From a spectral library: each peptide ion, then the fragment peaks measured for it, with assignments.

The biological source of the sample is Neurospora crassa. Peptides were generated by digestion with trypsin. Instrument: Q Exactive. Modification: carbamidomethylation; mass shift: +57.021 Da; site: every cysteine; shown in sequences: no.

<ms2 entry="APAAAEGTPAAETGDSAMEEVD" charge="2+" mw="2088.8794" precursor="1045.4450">
<Mz>102.056 104.053 110.072 112.051 115.087 129.102 134.045 136.062 136.076 141.102 143.082 152.057 159.077 169.097 175.119 183.113 201.088 201.123 208.064 213.088 229.119 231.099 233.095 233.118 240.134 241.081 244.167 258.109 259.092 261.091 272.172 274.102 283.178 309.157 311.172 343.124 354.214 369.178 382.208 390.135 440.214 470.227 509.238 511.253 543.203 568.276 569.775 580.275 589.279 598.284 624.293 642.277 646.794 651.308 653.411 669.322 681.305 711.294 837.408 860.459 908.447 1019.488 1037.488 1185.622</Mz>
<ab>297 616 196 286 208 359 524 503 681 313 173 576 175 645 405 281 274 425 290 201 235 181 209 305 1000 354 275 370 750 953 222 358 217 185 787 326 177 372 364 538 354 215 195 467 204 217 229 465 273 186 183 231 198 727 204 684 247 188 307 199 354 181 400 236</ab>
<assignment>"E immonium" "M immonium" "" "" "" "" "y1" "" "" "a2" "" "" "" "b2" "" "" "" "" "" "" "" "" "" "" "b3" "" "" "AEG internal" "" "" "" "TGD internal" "a4" "" "b4" "" "a5" "PAAE internal" "b5" "MEE internal" "PAAAE internal" "PAAET internal" "" "b6" "" "b7" "" "" "" "" "" "" "" "b8-H2O" "" "b8" "" "" "b10" "" "b11" "b12-H2O" "b12" ""</assignment>
</ms2>
Match confidence: near certain, 99%